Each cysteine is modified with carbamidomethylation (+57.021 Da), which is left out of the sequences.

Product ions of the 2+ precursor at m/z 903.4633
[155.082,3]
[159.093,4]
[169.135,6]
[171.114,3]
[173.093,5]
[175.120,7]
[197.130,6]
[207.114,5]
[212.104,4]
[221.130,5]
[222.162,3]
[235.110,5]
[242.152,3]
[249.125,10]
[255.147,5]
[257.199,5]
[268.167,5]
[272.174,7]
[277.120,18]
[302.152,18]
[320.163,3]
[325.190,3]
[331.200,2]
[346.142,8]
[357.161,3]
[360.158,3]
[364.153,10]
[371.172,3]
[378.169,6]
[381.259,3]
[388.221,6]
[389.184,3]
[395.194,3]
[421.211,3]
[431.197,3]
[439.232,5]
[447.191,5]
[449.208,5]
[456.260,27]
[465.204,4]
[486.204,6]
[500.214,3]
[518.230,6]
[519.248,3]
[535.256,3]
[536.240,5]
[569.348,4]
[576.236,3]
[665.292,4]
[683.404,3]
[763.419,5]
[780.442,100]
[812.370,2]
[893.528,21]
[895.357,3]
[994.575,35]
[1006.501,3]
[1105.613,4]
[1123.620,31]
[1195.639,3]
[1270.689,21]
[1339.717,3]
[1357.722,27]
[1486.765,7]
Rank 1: ATFESFETLPNLPSPR (0.99)
Modifications: none; Molecular formula: C82H124N20O26; Calculated mass: 1804.8996 Da; Share of listed intensity explained: 82%; Backbone bonds with an ion: 12 of 15; Measured neutral mass: 1804.912 Da
Peak identities: b2-H2O 155.082; b2 173.093; y1 175.120; int SF-CO 207.114; int PN 212.104; int TF-CO 221.130; int SF 235.110; int TF 249.125; y2-NH3 255.147; y2 272.174; int FE 277.120; b3-H2O 302.152; b3 320.163; int LPN 325.190; int FES-H2O 346.142; int TFE-H2O 360.158; int FES 364.153; int TFE 378.169; a4 421.211; b4-H2O 431.197; y4-NH3 439.232; b4 449.208; y4 456.260; int TFES 465.204; b5-H2O 518.230; b5 536.240; y5 569.348; b6-H2O 665.292; y7-NH3 763.419; y7 780.442; y8 893.528; y9 994.575; y10-H2O 1105.613; y10 1123.620; y11 1270.689; y12-H2O 1339.717; y12 1357.722; y13 1486.765

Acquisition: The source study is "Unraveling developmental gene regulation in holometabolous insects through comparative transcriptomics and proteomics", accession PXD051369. Material from Bombyx mori was analysed. The sample: material: whole animal; time: egg, freshly laid (white); stage: egg. Protein digestion was performed with trypsin. Instrument: Orbitrap Exploris 480 (fragmentation by HCD).